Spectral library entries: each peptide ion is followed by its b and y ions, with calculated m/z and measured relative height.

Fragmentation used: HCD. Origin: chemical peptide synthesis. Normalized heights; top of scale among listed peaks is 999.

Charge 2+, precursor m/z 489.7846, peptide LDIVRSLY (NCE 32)
182.0812 200 y1
229.1183 280 b2
295.1652 10 y2
299.1896 10 b5^2
342.2024 30 b3
342.7056 20 b6^2
375.7291 10 y6^2
538.2984 260 y4
597.3719 40 b5
637.3668 659 y5
684.4039 170 b6
750.4509 999 y6
797.4880 130 b7
865.4778 939 y7

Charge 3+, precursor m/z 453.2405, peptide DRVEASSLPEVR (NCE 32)
175.1190 100 y1
250.6450 340 y4^2
274.1874 300 y2
307.1870 10 y5^2
371.2037 20 b3
403.2299 120 y3
500.2827 999 y4
571.2834 110 b5
613.3668 30 y5
658.3155 130 b6
700.3988 30 y6
745.3475 400 b7
858.4316 50 b8

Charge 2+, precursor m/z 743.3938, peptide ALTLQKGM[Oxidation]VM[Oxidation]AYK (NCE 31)
147.1128 420 y1
185.1284 599 b2
286.1761 999 b3
310.1761 430 y2
381.2133 190 y3
399.2602 210 b4
479.7731 30 b9^2
527.3188 130 b5
528.2487 170 y4
544.2674 110 y9^2
553.2908 80 b10^2
588.8094 50 b11^2
600.8094 230 y10^2
627.3171 110 y5
651.3333 450 y11^2
655.4138 50 b6
707.8752 70 y12^2
712.4352 50 b7
774.3525 40 y6
831.3739 639 y7
859.4706 70 b8
958.5390 70 b9
959.4689 519 y8
1087.5275 290 y9
1105.5745 70 b10
1176.6116 80 b11
1200.6116 130 y10
1339.6748 50 b12

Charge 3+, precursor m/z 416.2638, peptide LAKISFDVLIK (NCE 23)
147.1128 130 y1
185.1284 80 b2
187.1441 20 y3^2
236.6783 40 y4^2
257.1734 20 b5^2
260.1969 110 y2
294.1918 30 y5^2
313.2234 60 b3
330.7076 20 b6^2
367.7260 30 y6^2
373.2809 240 y3
388.2211 140 b7^2
411.2420 10 y7^2
426.3075 20 b4
437.7553 30 b8^2
472.3493 190 y4
513.3395 50 b5
531.8315 340 y9^2
567.3501 999 y10^2
587.3763 270 y5
660.4079 20 b6
734.4447 60 y6
775.4349 160 b7
821.4767 130 y7
874.5033 70 b8
934.5608 170 y8
987.5873 40 b9

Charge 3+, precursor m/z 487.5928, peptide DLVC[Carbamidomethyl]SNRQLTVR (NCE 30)
175.1190 40 y1
229.1183 180 b2
328.1867 20 b3
375.2350 20 y3
443.7645 30 y7^2
487.2805 220 y8^2
488.3191 10 y4
567.2958 939 y9^2
616.3777 20 y5
616.8300 999 y10^2

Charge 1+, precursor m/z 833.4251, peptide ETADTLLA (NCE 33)
203.1390 360 y2
231.0975 440 b2
302.1347 140 b3
417.1616 539 b4
518.2093 999 b5
631.2933 739 b6

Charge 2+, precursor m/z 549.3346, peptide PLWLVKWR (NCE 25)
211.1441 375 b2
397.2234 250 b3
444.2661 624 y6^2
489.2932 250 y3
500.8082 250 y7^2
510.3075 250 b4
588.3616 375 y4
701.4457 500 y5
887.5250 999 y6

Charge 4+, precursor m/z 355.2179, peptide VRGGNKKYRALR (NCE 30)
175.1190 150 y1
256.1768 50 b2
258.1743 20 y4^2
288.2030 20 y2
312.2030 50 y7^3
313.1983 30 b3
339.7059 849 y5^2
350.2173 30 y8^3
359.2401 100 y3
370.2197 170 b4
388.2316 90 y10^3
403.7534 999 y6^2
415.2509 30 b11^3
440.2654 90 y11^3
467.8009 190 y7^2
484.2627 190 b5
524.8223 30 y8^2
553.3331 20 y9^2
581.8438 50 y10^2
612.3576 60 b6

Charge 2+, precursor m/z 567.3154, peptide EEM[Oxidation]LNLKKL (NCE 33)
132.1019 183 y1
259.0925 233 b2
260.1969 999 y2
308.2130 33 y5^2
388.2918 416 y3
406.1279 250 b3
438.2728 233 y7^2
501.3759 200 y4
501.7681 233 b8^2
502.7941 133 y8^2
519.2119 33 b4
615.4188 500 y5
633.2549 67 b5
728.5029 400 y6
746.3389 83 b6
875.5383 266 y7
1002.5289 83 b8

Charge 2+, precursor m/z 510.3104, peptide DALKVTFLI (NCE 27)
132.1019 699 y1
187.0713 150 b2
245.1860 410 y2
527.3188 80 b5
628.3665 160 b6
720.4655 240 y6
775.4349 999 b7
833.5495 230 y7
888.5189 410 b8

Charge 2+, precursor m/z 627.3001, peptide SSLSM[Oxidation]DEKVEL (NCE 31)
132.1019 539 y1
175.0713 420 b2
261.1445 150 y2
288.1554 120 b3
483.7260 110 y8^2
488.3079 140 y4
540.2681 160 y9^2
617.3505 180 y5
637.2498 130 b6
766.2924 140 b7
879.4128 380 y7
894.3873 260 b8
966.4448 999 y8
993.4557 410 b9
1079.5289 130 y9
1122.4983 200 b10

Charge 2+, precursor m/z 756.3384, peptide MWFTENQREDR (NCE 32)
175.1190 999 y1
318.1271 839 b2
409.1992 370 y6^2
419.1885 120 y3
465.1955 120 b3
473.7205 80 y7^2
524.2443 110 y8^2
597.7785 190 y9^2
690.8182 200 y10^2
817.3911 40 y6
946.4337 30 y7
1047.4813 30 y8
1093.4884 40 b8
1194.5498 190 y9
1222.5310 190 b9
1337.5579 539 b10